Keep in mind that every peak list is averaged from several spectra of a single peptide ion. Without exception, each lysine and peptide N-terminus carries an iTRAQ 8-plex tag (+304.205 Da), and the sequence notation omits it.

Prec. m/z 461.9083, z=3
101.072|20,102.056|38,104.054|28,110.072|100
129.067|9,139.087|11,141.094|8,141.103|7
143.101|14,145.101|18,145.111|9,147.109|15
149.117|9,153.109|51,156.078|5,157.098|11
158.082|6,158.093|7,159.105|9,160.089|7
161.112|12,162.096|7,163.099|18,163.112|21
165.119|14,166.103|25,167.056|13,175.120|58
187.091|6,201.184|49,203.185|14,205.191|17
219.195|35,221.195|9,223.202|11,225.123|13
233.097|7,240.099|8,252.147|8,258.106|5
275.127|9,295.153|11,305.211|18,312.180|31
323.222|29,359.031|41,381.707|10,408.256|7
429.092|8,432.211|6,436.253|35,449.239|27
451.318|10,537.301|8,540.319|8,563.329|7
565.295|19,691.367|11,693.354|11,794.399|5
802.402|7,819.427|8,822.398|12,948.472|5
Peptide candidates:
1. MEQELHHR	high, 99%
Modifications: only the fixed ones; Chemical formula: C51[13C]7H94N19[15N]O17S; Theoretical neutral mass: 1382.7032 Da; Intensity explained: 45%; Source protein: Chaperone protein ClpB (clpB, P63284); Protein's organism: Escherichia coli; Order taken from the database: none
Fragment annotation:
- immonium Q, 101.072
- immonium E, 102.056
- immonium M, 104.054
- immonium H, 110.072
- y1-NH3, 158.093
- y1, 175.120
- y3++, 225.123
- y2-NH3, 295.153
- cleaved tag, 305.211
- y2, 312.180
- a1, 408.256
- y3-NH3, 432.211
- b1, 436.253
- y3, 449.239
- a2, 537.301
- b2, 565.295
- y5, 691.367
- b3, 693.354
- a4, 794.399
- y6-NH3, 802.402
- y6, 819.427
- b4, 822.398
- y7, 948.472

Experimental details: The biological source of the sample is Escherichia coli. Fragment ions were generated by HCD.